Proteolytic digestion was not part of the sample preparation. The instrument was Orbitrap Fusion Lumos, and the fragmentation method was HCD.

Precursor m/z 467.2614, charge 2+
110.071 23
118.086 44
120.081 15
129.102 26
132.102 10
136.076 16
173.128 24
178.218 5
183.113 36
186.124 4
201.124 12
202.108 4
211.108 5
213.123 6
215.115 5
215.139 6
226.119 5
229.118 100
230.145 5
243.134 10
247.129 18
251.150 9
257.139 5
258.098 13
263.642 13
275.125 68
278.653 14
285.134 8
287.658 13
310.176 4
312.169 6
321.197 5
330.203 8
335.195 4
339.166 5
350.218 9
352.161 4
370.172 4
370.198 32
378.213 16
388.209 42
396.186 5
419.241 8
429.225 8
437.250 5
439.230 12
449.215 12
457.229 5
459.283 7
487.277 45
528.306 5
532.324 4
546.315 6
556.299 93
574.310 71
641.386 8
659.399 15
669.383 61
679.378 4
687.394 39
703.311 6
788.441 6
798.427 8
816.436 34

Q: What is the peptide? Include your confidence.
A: HHIVSIEV
Certainty: very high, 99%

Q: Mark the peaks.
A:
y1+	118.09
y2+	247.13
y5+	546.32
y6+	659.40
b2+	275.13
b3+	388.21
b4+	487.28
b5+	574.31
b5++	287.66
b6+	687.39
b7+	816.44
y2-H2O+	229.12
y5-H2O+	528.31
y6-H2O+	641.39
b3-H2O+	370.20
b5-H2O+	556.30
b5-H2O++	278.65
b6-H2O+	669.38
b6-H2O++	335.20
b7-H2O+	798.43
a4+	459.28
a7+	788.44
internal-SI-CO	173.13
internal-SI-H2O	183.11
internal-SI	201.12
internal-IE-CO	215.14
internal-IE	243.13
internal-HI	251.15
internal-HIV	350.22
internal-HIVS	437.25
H immonium	110.07

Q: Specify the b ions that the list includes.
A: b2, b3, b4, b5, b6 and b7.

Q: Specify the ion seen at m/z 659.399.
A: Peak at m/z 659.399, assigned y6+: the last 6 residues (IVSIEV), charge 1+.